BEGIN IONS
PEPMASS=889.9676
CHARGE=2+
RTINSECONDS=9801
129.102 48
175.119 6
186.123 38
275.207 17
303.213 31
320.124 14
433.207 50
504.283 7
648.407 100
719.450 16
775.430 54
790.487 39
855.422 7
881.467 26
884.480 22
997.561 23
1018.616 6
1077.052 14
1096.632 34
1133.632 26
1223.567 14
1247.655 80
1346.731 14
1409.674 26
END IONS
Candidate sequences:
1. LGFDVNDDIAAPYIKK: probable
Elemental formula: C82H127N19O25; Calculated mass: 1777.9251 Da; Share of listed intensity explained: 60%; Backbone bonds with an ion: 7 of 15; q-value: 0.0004; Species: Pseudomonas putida; Residues whose order the peaks leave open: L1-D4, D7-I9, P12-I14
Fragment ions:
mz,ion
648.407,y5
1247.655,y11
433.207,b4
129.102,y1-H2O
790.487,y7
1133.632,y10
881.467,precursor-NH3++
275.207,y2
719.450,y6
320.124,GFD internal
1346.731,y12

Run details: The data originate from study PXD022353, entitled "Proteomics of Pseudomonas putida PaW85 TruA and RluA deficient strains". Sample origin: Pseudomonas putida KT2440. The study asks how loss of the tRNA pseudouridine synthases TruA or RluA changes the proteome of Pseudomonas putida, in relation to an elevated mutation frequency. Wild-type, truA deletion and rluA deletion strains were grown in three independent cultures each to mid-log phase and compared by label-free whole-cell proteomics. Protease: trypsin. The measurements were made on LTQ Orbitrap XL.